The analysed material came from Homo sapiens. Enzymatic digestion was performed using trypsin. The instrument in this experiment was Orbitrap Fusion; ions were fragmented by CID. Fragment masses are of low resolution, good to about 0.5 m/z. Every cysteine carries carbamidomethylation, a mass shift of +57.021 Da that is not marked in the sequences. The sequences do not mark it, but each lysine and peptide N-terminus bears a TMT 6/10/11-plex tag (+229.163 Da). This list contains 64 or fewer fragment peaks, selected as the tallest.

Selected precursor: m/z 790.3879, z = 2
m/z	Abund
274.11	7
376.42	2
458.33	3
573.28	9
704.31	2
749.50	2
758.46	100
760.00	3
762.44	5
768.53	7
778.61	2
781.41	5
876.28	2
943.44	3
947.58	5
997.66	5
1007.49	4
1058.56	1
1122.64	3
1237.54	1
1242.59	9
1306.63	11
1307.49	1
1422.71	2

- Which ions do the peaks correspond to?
  274.11 y2, 458.33 b2, 573.28 b3, 758.46 y7-NH3, 781.41 precursor-H2O²⁺, 947.58 b7, 1007.49 y9, 1122.64 y10, 1237.54 y11, 1306.63 b10, 1307.49 b10 13C

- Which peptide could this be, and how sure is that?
  - IDDMTAAPM[Oxidation]DVR 0.99

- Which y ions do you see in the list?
  y2, y9, y10 and y11.

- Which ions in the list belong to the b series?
  b2, b3, b7 and b10.

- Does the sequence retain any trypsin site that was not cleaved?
  None.

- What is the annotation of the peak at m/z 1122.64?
  The ion observed at m/z 1122.64 is y10. It represents the last 10 residues (DMTAAPMDVR), charge 1+.